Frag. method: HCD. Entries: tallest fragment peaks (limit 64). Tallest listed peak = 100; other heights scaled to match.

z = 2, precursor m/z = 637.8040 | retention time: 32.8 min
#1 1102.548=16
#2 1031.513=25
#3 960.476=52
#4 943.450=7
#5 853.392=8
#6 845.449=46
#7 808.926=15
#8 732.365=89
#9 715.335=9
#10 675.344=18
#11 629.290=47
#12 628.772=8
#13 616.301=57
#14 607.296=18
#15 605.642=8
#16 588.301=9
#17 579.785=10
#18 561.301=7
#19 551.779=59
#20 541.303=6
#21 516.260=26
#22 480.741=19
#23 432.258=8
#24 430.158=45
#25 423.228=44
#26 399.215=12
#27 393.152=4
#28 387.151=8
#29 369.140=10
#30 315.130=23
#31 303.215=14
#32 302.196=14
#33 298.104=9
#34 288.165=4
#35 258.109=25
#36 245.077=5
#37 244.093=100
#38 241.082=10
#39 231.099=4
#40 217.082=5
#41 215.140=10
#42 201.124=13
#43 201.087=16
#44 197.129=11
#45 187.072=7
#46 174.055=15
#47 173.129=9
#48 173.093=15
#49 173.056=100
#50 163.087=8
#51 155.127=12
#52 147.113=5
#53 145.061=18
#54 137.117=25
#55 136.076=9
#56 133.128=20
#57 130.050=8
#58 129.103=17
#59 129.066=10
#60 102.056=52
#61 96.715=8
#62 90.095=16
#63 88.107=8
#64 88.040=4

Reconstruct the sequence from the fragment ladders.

A precursor at m/z 637.8040 with charge 2+ means a neutral mass of 1273.593 Da.

In the y series, reading runs from the C-terminus and begins at water plus a proton (19.018):
y1 147.113: +128.095 = K
y2 303.215: +156.102 = R
y3 432.258: +129.043 = E
y4 561.301: +129.043 = E
y5 675.344: +114.043 = N
y6 732.365: +57.021 = G
y7 845.449: +113.084 = L/I
y8 960.476: +115.027 = D
y9 1031.513: +71.037 = A
y10 1102.548: +71.035 = A
Remainder from the last y ion to MH+: 172.05 = a gap, perhaps D + G

b ions in order from the N-terminus, measured from a proton (1.007):
b? 173.056: +172.049 = a gap, perhaps D + G
b? 244.093: +71.037 = A
b? 315.130: +71.037 = A
b? 430.158: +115.028 = D

These steps get as far as <gap 172.049>AADLGNEERK, leaving the gaps open. Mass does not tell L from I, so L stands for either.

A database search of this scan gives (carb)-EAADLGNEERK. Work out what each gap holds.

- (carb)-E: calculated 172.048, observed 172.049
Calculated mass 1273.590 Da; observed 1273.593 Da.

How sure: secure
Assigned peaks: 88.040 immonium D; 102.056 immonium E; 129.103 y1-H2O+; 145.061 a1+; 147.113 y1+; 173.056 b1+; 187.072 internal-AD; 244.093 b2+; 258.109 internal-AAD; 303.215 y2+; 315.130 b3+; 423.228 y7++; 430.158 b4+; 432.258 y3+; 480.741 y8++; 516.260 y9++; 551.779 y10++; 561.301 y4+; 629.290 p-NH3++; 675.344 y5+; 715.335 y6-NH3+; 732.365 y6+; 845.449 y7+; 943.450 y8-NH3+; 960.476 y8+; 1031.513 y9+; 1102.548 y10+